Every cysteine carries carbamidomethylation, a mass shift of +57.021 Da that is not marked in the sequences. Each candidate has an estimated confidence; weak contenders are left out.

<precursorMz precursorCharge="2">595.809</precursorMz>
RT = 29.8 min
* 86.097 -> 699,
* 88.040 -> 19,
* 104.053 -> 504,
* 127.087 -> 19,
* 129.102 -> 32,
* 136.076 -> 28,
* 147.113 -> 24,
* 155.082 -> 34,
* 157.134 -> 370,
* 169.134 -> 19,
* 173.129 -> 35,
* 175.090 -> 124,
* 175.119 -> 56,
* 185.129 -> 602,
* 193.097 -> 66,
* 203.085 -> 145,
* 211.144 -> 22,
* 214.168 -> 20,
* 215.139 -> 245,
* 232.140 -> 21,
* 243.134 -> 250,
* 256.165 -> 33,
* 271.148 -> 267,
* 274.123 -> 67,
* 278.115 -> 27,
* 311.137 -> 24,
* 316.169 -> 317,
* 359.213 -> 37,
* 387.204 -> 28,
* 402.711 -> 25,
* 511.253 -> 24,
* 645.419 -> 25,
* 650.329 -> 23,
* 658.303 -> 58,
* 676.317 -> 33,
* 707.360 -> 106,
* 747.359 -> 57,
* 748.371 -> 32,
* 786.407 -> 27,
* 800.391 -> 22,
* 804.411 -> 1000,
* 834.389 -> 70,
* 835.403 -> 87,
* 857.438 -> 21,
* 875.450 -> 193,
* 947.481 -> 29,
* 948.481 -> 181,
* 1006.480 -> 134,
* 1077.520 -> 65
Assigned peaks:
147.11  y1+ +K
650.33  y6+
707.36  y7+ +G
804.41  y8+ +P
402.71  y8++
875.45  y9+ +A
1006.48  y10+ +M
1077.52  y11+ +A
185.13  b2+ +LA
316.17  b3+ +M
387.20  b4+ +A
129.10  y1-H2O+
786.41  y8-H2O+
857.44  y9-H2O+
157.13  a2+
359.21  a4+
127.09  PG-CO internal
155.08  PG internal
175.09  AM-CO internal
203.09  AM internal
215.14  LE-CO internal
243.13  LE internal
274.12  AMA internal
86.10  imm. L/I
104.05  imm. M
Likeliest peptide: LAMAPGSSSLEK [very strong]
Molecular formula: C50H87N13O18S | Calculated monoisotopic mass: 1189.6013 Da | Intensity explained: 80% | Backbone bonds with an ion: 7 of 11 | Precursor neutral mass: 1189.603 Da | Stretches of unproven order: S7-E11

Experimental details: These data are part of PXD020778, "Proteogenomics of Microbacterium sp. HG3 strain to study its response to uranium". The biological material was derived from Microbacterium sp. Recorded for this sample: strain: HG3. Protease for the digest: trypsin. The experiment used Q Exactive HF as its mass spectrometer.